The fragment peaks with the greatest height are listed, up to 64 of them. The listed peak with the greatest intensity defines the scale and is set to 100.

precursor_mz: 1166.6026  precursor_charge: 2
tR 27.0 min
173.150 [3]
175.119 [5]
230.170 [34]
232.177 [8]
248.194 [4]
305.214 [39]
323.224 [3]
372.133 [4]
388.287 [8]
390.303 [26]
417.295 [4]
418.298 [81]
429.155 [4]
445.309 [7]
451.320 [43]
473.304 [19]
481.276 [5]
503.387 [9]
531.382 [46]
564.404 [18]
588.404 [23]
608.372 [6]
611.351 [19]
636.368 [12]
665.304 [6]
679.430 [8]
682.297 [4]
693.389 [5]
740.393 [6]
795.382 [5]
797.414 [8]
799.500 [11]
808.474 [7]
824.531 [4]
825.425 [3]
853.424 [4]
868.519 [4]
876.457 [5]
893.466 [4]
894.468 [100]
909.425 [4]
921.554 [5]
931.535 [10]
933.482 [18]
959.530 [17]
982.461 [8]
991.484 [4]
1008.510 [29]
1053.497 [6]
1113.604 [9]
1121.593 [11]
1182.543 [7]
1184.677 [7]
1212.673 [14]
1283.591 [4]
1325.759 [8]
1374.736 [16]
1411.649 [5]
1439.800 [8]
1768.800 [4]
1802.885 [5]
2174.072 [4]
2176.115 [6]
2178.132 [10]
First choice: (tmtpro)-PAYGC(cam)EAETQIEDIK(tmtpro)
Conf.: confident, 99%
Chemical formula: C89[13C]14H164N20[15N]4O34S | Calculated monoisotopic mass: 2331.1914 Da | Cleavages seen: 13 of 14 | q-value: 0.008 | From protein: Cation-independent mannose-6-phosphate receptor (Igf2r, Q07113) | Protein positions: 977-991 | Organism: Mus musculus | Residues whose order the peaks leave open: P1-A2
What each peak is: 305.214: whole tag, 445.309: a2+, 451.320: y1+, 473.304: b2+, 564.404: y2+, 608.372: a3+, 636.368: b3+, 679.430: y3+, 693.389: b4+, 740.393: y10++, 808.474: y4+, 825.425: a5+, 853.424: b5+, 921.554: y5+, 982.461: b6+, 1053.497: b7+, 1182.543: b8+, 1283.591: b9+, 1411.649: b10+, 1768.800: b13+

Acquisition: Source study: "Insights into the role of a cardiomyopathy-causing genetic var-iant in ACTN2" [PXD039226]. The sample was taken from Mus musculus. Conditions of this sample: strain: C57BL/6J; material: embryonic heart ventricle; time: embryonic day 15.5; multiplexed genotypes: wild type and homozygous Actn2 p.Met228Thr (6 each). Proteins were cut into peptides with trypsin. Data acquired on Q Exactive HF.